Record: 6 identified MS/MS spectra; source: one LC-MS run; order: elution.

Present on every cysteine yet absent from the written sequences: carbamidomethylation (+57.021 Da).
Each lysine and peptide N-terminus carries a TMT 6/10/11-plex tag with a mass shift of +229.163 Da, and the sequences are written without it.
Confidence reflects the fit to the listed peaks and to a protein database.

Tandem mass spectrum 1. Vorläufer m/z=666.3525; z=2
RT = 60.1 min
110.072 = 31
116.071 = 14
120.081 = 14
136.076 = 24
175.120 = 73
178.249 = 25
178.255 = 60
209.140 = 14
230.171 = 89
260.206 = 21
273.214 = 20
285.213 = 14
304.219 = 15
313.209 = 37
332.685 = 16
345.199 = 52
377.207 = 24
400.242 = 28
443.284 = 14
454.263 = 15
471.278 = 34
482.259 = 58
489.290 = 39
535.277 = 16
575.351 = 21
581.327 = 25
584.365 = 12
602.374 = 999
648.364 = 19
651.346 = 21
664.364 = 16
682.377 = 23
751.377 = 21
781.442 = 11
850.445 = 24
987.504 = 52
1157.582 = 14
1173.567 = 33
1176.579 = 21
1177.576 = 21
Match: DHVTVFNDR
Estimated confidence: 99%
Mods: only the fixed ones
Intensity explained: 26%
From protein: Molybdopterin oxidoreductase (Dhaf_4573, B8FWS6)
Annotated peaks: 175.12 -> y1, 751.38 -> y6, 850.45 -> y7, 987.50 -> y8, 345.20 -> b1, 482.26 -> b2, 581.33 -> b3, 682.38 -> b4, 781.44 -> b5, 1157.58 -> b8, 664.36 -> b4-18, 332.69 -> b4-18(2+), 454.26 -> a2, 110.07 -> Imm-H, 120.08 -> Imm-F, 230.17 -> whole tag

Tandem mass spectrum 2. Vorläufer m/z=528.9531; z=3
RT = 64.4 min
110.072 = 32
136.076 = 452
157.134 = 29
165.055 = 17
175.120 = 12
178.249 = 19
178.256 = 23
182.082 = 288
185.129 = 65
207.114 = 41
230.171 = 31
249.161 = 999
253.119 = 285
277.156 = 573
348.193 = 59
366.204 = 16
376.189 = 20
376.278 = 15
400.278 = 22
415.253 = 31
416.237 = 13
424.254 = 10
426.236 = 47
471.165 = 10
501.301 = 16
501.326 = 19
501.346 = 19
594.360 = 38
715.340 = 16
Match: HGIGIVDM(ox)VENR
Estimated confidence: 90%
Mods: oxidation on M8
Intensity explained: 4%
From protein: Argininosuccinate synthase (argG, B8FWX2)
Annotated peaks: 175.12 -> y1, 424.25 -> b2, 594.36 -> b4, 715.34 -> y6-64, 110.07 -> Imm-H, 230.17 -> whole tag

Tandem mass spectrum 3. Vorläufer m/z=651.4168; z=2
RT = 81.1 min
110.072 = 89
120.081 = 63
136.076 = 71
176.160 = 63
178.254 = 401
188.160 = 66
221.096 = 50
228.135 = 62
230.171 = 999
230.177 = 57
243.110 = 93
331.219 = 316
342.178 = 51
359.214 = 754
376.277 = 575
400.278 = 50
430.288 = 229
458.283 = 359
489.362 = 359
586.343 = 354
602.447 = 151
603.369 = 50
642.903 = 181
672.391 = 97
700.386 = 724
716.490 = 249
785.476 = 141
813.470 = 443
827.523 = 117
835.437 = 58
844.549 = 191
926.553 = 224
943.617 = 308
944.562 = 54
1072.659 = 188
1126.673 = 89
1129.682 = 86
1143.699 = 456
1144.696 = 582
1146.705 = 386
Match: EVQNILK
Estimated confidence: 99%
Mods: only the fixed ones
Intensity explained: 71%
From protein: PhoH-like protein (Dhaf_4280, B8FUL5)
Annotated peaks: 376.28 -> y1, 489.36 -> y2, 602.45 -> y3, 716.49 -> y4, 844.55 -> y5, 943.62 -> y6, 359.21 -> b1, 458.28 -> b2, 586.34 -> b3, 700.39 -> b4, 813.47 -> b5, 926.55 -> b6, 827.52 -> y5-17, 331.22 -> a1, 430.29 -> a2, 672.39 -> a4, 785.48 -> a5, 642.90 -> precursor-17(2+), 228.14 -> internal-VQ, 243.11 -> internal-QN, 342.18 -> internal-VQN, 230.17 -> whole tag

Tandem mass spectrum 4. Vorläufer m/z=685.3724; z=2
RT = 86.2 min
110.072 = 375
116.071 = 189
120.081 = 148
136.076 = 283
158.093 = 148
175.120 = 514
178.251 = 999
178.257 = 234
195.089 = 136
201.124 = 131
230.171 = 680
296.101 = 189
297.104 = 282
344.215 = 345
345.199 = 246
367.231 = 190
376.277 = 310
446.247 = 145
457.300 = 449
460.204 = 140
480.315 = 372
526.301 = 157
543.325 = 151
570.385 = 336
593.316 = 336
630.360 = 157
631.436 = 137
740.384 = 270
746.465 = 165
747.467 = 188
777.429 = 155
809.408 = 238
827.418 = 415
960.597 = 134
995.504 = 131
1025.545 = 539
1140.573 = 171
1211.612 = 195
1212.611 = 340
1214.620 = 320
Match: DTFFSPATVR
Estimated confidence: 99%
Mods: only the fixed ones
Intensity explained: 40%
From protein: Uroporphyrinogen decarboxylase (URO-D) domain-containing protein (Dhaf_1897, B8FQP8)
Annotated peaks: 175.12 -> y1, 543.33 -> y5, 630.36 -> y6, 777.43 -> y7, 1025.55 -> y9, 345.20 -> b1, 446.25 -> b2, 593.32 -> b3, 740.38 -> b4, 827.42 -> b5, 995.50 -> b7, 158.09 -> y1-17, 526.30 -> y5-17, 809.41 -> b5-18, 120.08 -> Imm-F, 230.17 -> whole tag

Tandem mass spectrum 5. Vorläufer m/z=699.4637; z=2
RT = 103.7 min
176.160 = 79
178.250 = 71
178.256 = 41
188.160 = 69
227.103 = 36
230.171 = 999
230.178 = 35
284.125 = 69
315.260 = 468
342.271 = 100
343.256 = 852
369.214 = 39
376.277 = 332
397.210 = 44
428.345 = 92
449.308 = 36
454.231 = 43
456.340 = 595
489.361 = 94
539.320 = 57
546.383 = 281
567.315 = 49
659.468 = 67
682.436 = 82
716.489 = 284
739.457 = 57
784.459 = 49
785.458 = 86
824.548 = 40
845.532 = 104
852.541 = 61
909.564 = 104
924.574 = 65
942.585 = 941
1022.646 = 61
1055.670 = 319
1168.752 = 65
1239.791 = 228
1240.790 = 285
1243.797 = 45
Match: ILPEGLGIK
Estimated confidence: 99%
Mods: only the fixed ones
Intensity explained: 83%
From protein: Phosphoribosylformylglycinamidine cyclo-ligase (purM, B8FP03)
Annotated peaks: 376.28 -> y1, 489.36 -> y2, 546.38 -> y3, 659.47 -> y4, 716.49 -> y5, 845.53 -> y6, 942.59 -> y7, 1055.67 -> y8, 343.26 -> b1, 456.34 -> b2, 682.44 -> b4, 739.46 -> b5, 852.54 -> b6, 909.56 -> b7, 1022.65 -> b8, 924.57 -> y7-18, 315.26 -> a1, 428.35 -> a2, 824.55 -> a6, 227.10 -> internal-PE, 284.13 -> internal-PEG, 397.21 -> internal-LPEG, 454.23 -> internal-PEGLG, 567.32 -> internal-PEGLGI, 230.17 -> whole tag

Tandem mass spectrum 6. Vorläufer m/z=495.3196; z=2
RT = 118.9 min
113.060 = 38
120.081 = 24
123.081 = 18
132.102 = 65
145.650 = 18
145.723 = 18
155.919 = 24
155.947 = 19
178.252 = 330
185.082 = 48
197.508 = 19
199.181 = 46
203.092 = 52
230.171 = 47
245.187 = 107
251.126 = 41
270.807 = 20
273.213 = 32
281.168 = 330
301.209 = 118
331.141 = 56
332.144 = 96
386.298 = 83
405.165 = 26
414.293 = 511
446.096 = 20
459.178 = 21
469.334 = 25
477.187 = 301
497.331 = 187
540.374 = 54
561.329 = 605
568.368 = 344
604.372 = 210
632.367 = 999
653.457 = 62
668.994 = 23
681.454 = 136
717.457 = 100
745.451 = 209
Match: AIM(ox)ALLI
Estimated confidence: 99%
Mods: oxidation on M3
Intensity explained: 68%
From protein: Ornithine carbamoyltransferase (Dhaf_0794, B8FWX1)
Annotated peaks: 132.10 -> y1, 245.19 -> y2, 301.21 -> b1, 414.29 -> b2, 561.33 -> b3, 632.37 -> b4, 745.45 -> b5, 497.33 -> b3-64, 568.37 -> b4-64, 681.45 -> b5-64, 273.21 -> a1, 386.30 -> a2, 604.37 -> a4, 717.46 -> a5, 230.17 -> whole tag

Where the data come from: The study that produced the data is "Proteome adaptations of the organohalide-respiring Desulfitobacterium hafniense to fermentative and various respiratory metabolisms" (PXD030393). Taxonomy: Desulfitobacterium hafniense DCB-2. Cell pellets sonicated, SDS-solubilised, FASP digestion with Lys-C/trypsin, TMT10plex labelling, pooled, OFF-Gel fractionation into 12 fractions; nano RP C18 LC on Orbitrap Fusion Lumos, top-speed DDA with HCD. Sample details: strain: DCB-2; material: cells; extract: OFF-Gel peptide fraction; fraction: 04. The proteins underwent trypsin digestion. For these measurements the instrument was Orbitrap Fusion Lumos and fragmentation was done by HCD.